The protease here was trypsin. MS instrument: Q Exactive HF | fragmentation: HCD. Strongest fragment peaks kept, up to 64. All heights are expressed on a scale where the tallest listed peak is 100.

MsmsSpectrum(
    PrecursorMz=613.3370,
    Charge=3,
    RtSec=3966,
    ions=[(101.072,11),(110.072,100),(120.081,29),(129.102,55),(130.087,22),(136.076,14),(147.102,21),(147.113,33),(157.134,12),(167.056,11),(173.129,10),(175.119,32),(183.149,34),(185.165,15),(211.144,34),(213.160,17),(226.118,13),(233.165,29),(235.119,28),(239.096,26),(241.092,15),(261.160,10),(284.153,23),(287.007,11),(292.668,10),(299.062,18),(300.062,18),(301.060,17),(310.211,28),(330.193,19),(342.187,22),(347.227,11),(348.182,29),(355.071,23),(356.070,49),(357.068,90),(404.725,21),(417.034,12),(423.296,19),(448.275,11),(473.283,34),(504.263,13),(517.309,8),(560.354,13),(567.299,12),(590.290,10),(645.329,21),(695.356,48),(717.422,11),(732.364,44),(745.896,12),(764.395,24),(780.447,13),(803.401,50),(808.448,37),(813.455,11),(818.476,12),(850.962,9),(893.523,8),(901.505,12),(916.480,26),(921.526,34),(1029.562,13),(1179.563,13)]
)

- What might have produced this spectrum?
  HPIVLVGDDKGC[Carbamidomethyl]VTSLK (high, 98%)

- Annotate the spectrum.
  147.113 [y1], 347.227 [y3], 448.275 [y4], 764.395 [y7], 504.263 [y9++], 1179.563 [y11], 590.290 [y11++], 745.896 [y14++], 850.962 [y16++], 235.119 [b2], 560.354 [b5], 129.102 [y1-H2O], 130.087 [y1-NH3], 330.193 [b3-H2O], 813.455 [b8-H2O], 310.211 [int PIV], 423.296 [int PIVL], 110.072 [imm H]
Apparently also in the isolation window: RGQPQQLLLASGDQAVR (3+, m/z 613.01): 175.119 [y1], 342.187 [b3], 473.283 [y4], 567.299 [b5], 645.329 [y6], 695.356 [b6], 732.364 [y7], 803.401 [y8], 916.480 [y9], 921.526 [b8], 1029.562 [y10]